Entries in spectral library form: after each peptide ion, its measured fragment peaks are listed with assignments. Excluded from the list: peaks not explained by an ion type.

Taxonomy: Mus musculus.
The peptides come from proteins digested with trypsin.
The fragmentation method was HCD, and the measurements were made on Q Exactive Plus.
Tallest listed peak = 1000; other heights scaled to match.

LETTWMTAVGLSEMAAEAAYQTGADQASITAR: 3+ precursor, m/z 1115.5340
230.114; 93 internal QT
243.134; 128 b2
246.157; 264 y2
272.125; 172 internal AAE
292.130; 123 internal YQ
326.172; 82 b3-H2O
344.181; 60 b3
347.204; 1000 y3
460.289; 176 y4
520.225; 74 internal TTWM
547.323; 337 y5
613.303; 67 b5-H2O
618.359; 230 y6
744.341; 79 b6-H2O
746.419; 330 y7
762.367; 78 y15 2+
861.440; 316 y8
916.427; 109 b8-H2O
932.480; 261 y9
934.433; 110 b8
971.492; 57 y10-H2O
989.501; 813 y10
1015.492; 126 b9-H2O
1033.506; 141 b9
1090.546; 778 b10
1185.600; 75 b11-H2O
1200.587; 71 y12-H2O
1201.582; 174 y12-NH3
1203.600; 91 b11
1218.604; 398 y12
1363.661; 76 y13-H2O
1381.678; 489 y13
1452.692; 331 y14
1523.751; 213 y15
1652.798; 114 y16
1723.836; 92 y17
1794.882; 60 y18
ID confidence: very strong